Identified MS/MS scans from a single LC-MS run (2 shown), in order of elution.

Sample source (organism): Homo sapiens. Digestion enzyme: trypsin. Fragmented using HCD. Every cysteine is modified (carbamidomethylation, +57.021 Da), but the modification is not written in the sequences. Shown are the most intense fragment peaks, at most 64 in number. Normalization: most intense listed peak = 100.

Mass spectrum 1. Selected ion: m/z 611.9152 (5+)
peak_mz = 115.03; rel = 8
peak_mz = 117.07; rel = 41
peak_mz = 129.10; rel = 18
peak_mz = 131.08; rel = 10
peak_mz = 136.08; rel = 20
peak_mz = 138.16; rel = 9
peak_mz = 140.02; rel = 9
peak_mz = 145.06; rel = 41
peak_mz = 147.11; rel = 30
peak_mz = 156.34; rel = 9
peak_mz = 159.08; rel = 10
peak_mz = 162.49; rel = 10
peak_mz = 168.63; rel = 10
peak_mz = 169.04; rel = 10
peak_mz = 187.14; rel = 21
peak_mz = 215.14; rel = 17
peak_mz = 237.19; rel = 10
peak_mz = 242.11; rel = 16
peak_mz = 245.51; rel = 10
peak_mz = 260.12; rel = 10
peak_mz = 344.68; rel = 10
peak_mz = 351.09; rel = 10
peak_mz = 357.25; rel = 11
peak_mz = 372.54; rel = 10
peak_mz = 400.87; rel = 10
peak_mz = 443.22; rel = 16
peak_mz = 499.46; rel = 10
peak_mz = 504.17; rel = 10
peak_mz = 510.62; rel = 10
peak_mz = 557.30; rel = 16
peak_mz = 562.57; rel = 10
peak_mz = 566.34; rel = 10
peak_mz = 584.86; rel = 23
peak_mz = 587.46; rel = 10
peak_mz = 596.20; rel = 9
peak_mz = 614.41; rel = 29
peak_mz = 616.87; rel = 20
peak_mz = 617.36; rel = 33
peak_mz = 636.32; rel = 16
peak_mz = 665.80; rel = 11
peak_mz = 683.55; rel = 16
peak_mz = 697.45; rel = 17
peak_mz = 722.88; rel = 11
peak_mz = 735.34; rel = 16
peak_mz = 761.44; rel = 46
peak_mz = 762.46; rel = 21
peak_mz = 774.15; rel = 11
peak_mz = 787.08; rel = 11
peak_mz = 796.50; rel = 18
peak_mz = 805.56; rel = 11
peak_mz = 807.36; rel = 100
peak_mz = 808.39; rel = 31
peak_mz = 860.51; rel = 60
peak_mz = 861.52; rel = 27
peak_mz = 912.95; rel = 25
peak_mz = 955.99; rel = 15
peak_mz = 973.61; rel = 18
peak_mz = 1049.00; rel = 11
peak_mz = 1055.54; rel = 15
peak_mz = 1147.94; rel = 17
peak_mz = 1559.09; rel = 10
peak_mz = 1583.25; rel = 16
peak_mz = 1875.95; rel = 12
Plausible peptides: {"SGNEGREFYMRQTGPISATLVM[+15.9949]TRPIK": "probable, 90%"}
Precursor neutral mass: 3054.540 Da
Peak labels:
peak_mz = 115.03; rel = 8; annotation = none
peak_mz = 117.07; rel = 41; annotation = a2
peak_mz = 129.10; rel = 18; annotation = y1-H2O
peak_mz = 131.08; rel = 10; annotation = none
peak_mz = 136.08; rel = 20; annotation = imm. Y
peak_mz = 138.16; rel = 9; annotation = none
peak_mz = 140.02; rel = 9; annotation = none
peak_mz = 145.06; rel = 41; annotation = b2
peak_mz = 147.11; rel = 30; annotation = y1
peak_mz = 156.34; rel = 9; annotation = none
peak_mz = 159.08; rel = 10; annotation = none
peak_mz = 162.49; rel = 10; annotation = none
peak_mz = 168.63; rel = 10; annotation = none
peak_mz = 169.04; rel = 10; annotation = none
peak_mz = 187.14; rel = 21; annotation = none
peak_mz = 215.14; rel = 17; annotation = none
peak_mz = 237.19; rel = 10; annotation = none
peak_mz = 242.11; rel = 16; annotation = internal SAT-H2O
peak_mz = 245.51; rel = 10; annotation = none
peak_mz = 260.12; rel = 10; annotation = internal SAT
peak_mz = 344.68; rel = 10; annotation = none
peak_mz = 351.09; rel = 10; annotation = none
peak_mz = 357.25; rel = 11; annotation = y3
peak_mz = 372.54; rel = 10; annotation = none
peak_mz = 400.87; rel = 10; annotation = none
peak_mz = 443.22; rel = 16; annotation = none
peak_mz = 499.46; rel = 10; annotation = none
peak_mz = 504.17; rel = 10; annotation = none
peak_mz = 510.62; rel = 10; annotation = none
peak_mz = 557.30; rel = 16; annotation = none
peak_mz = 562.57; rel = 10; annotation = none
peak_mz = 566.34; rel = 10; annotation = none
peak_mz = 584.86; rel = 23; annotation = y11-CH4SO²⁺
peak_mz = 587.46; rel = 10; annotation = none
peak_mz = 596.20; rel = 9; annotation = none
peak_mz = 614.41; rel = 29; annotation = y5
peak_mz = 616.87; rel = 20; annotation = y11²⁺
peak_mz = 617.36; rel = 33; annotation = none
peak_mz = 636.32; rel = 16; annotation = none
peak_mz = 665.80; rel = 11; annotation = none
peak_mz = 683.55; rel = 16; annotation = none
peak_mz = 697.45; rel = 17; annotation = none
peak_mz = 722.88; rel = 11; annotation = none
peak_mz = 735.34; rel = 16; annotation = none
peak_mz = 761.44; rel = 46; annotation = y6
peak_mz = 762.46; rel = 21; annotation = none
peak_mz = 774.15; rel = 11; annotation = none
peak_mz = 787.08; rel = 11; annotation = none
peak_mz = 796.50; rel = 18; annotation = none
peak_mz = 805.56; rel = 11; annotation = none
peak_mz = 807.36; rel = 100; annotation = b14²⁺
peak_mz = 808.39; rel = 31; annotation = none
peak_mz = 860.51; rel = 60; annotation = y7
peak_mz = 861.52; rel = 27; annotation = none
peak_mz = 912.95; rel = 25; annotation = none
peak_mz = 955.99; rel = 15; annotation = none
peak_mz = 973.61; rel = 18; annotation = none
peak_mz = 1049.00; rel = 11; annotation = none
peak_mz = 1055.54; rel = 15; annotation = none
peak_mz = 1147.94; rel = 17; annotation = none
peak_mz = 1559.09; rel = 10; annotation = none
peak_mz = 1583.25; rel = 16; annotation = none
peak_mz = 1875.95; rel = 12; annotation = none

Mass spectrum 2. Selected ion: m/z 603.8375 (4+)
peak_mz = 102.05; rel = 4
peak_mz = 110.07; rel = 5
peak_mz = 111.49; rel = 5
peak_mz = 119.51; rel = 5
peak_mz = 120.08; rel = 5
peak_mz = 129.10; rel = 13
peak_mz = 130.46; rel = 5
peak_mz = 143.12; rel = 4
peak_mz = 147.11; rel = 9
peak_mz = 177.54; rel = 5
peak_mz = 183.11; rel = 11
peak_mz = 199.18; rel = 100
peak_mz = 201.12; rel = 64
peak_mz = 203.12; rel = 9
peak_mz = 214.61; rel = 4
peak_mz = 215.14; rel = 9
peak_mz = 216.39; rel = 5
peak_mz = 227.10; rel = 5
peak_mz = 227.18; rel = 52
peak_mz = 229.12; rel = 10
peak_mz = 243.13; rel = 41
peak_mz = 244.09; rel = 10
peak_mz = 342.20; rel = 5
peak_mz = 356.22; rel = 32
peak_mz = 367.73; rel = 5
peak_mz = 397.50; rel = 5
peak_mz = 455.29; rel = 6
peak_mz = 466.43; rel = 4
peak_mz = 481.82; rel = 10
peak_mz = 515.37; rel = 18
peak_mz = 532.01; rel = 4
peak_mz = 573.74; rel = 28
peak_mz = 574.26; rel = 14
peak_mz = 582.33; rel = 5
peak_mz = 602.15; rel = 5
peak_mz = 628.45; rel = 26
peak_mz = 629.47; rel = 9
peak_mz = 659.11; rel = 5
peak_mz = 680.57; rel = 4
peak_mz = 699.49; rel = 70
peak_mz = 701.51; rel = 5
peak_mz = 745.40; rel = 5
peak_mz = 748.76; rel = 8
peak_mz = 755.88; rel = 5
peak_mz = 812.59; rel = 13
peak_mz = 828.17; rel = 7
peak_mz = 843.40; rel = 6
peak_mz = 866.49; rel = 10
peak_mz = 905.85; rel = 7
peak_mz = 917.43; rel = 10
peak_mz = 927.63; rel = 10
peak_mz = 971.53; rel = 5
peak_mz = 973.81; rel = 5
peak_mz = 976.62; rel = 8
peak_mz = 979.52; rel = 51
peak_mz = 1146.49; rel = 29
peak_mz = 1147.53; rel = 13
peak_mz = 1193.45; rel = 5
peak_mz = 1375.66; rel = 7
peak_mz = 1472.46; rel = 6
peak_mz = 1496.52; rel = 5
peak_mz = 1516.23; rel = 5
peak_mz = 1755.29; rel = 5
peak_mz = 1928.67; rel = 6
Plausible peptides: {"LLEVPEGRTNFDNDIALVRLK": "probable, 90%"}
Precursor neutral mass: 2411.321 Da
Peak labels:
peak_mz = 102.05; rel = 4; annotation = imm. E
peak_mz = 110.07; rel = 5; annotation = none
peak_mz = 111.49; rel = 5; annotation = none
peak_mz = 119.51; rel = 5; annotation = none
peak_mz = 120.08; rel = 5; annotation = imm. F
peak_mz = 129.10; rel = 13; annotation = y1-H2O
peak_mz = 130.46; rel = 5; annotation = none
peak_mz = 143.12; rel = 4; annotation = none
peak_mz = 147.11; rel = 9; annotation = y1
peak_mz = 177.54; rel = 5; annotation = none
peak_mz = 183.11; rel = 11; annotation = none
peak_mz = 199.18; rel = 100; annotation = a2
peak_mz = 201.12; rel = 64; annotation = internal EV-CO
peak_mz = 203.12; rel = 9; annotation = none
peak_mz = 214.61; rel = 4; annotation = none
peak_mz = 215.14; rel = 9; annotation = internal LE-CO
peak_mz = 216.39; rel = 5; annotation = none
peak_mz = 227.10; rel = 5; annotation = internal PE
peak_mz = 227.18; rel = 52; annotation = b2
peak_mz = 229.12; rel = 10; annotation = internal EV
peak_mz = 243.13; rel = 41; annotation = internal LE
peak_mz = 244.09; rel = 10; annotation = none
peak_mz = 342.20; rel = 5; annotation = internal LEV
peak_mz = 356.22; rel = 32; annotation = b3
peak_mz = 367.73; rel = 5; annotation = none
peak_mz = 397.50; rel = 5; annotation = none
peak_mz = 455.29; rel = 6; annotation = b4
peak_mz = 466.43; rel = 4; annotation = none
peak_mz = 481.82; rel = 10; annotation = none
peak_mz = 515.37; rel = 18; annotation = y4
peak_mz = 532.01; rel = 4; annotation = none
peak_mz = 573.74; rel = 28; annotation = none
peak_mz = 574.26; rel = 14; annotation = none
peak_mz = 582.33; rel = 5; annotation = none
peak_mz = 602.15; rel = 5; annotation = none
peak_mz = 628.45; rel = 26; annotation = y5
peak_mz = 629.47; rel = 9; annotation = none
peak_mz = 659.11; rel = 5; annotation = none
peak_mz = 680.57; rel = 4; annotation = none
peak_mz = 699.49; rel = 70; annotation = y6
peak_mz = 701.51; rel = 5; annotation = none
peak_mz = 745.40; rel = 5; annotation = none
peak_mz = 748.76; rel = 8; annotation = none
peak_mz = 755.88; rel = 5; annotation = none
peak_mz = 812.59; rel = 13; annotation = none
peak_mz = 828.17; rel = 7; annotation = none
peak_mz = 843.40; rel = 6; annotation = none
peak_mz = 866.49; rel = 10; annotation = none
peak_mz = 905.85; rel = 7; annotation = none
peak_mz = 917.43; rel = 10; annotation = none
peak_mz = 927.63; rel = 10; annotation = none
peak_mz = 971.53; rel = 5; annotation = none
peak_mz = 973.81; rel = 5; annotation = none
peak_mz = 976.62; rel = 8; annotation = none
peak_mz = 979.52; rel = 51; annotation = y17²⁺
peak_mz = 1146.49; rel = 29; annotation = none
peak_mz = 1147.53; rel = 13; annotation = none
peak_mz = 1193.45; rel = 5; annotation = none
peak_mz = 1375.66; rel = 7; annotation = none
peak_mz = 1472.46; rel = 6; annotation = none
peak_mz = 1496.52; rel = 5; annotation = none
peak_mz = 1516.23; rel = 5; annotation = none
peak_mz = 1755.29; rel = 5; annotation = none
peak_mz = 1928.67; rel = 6; annotation = none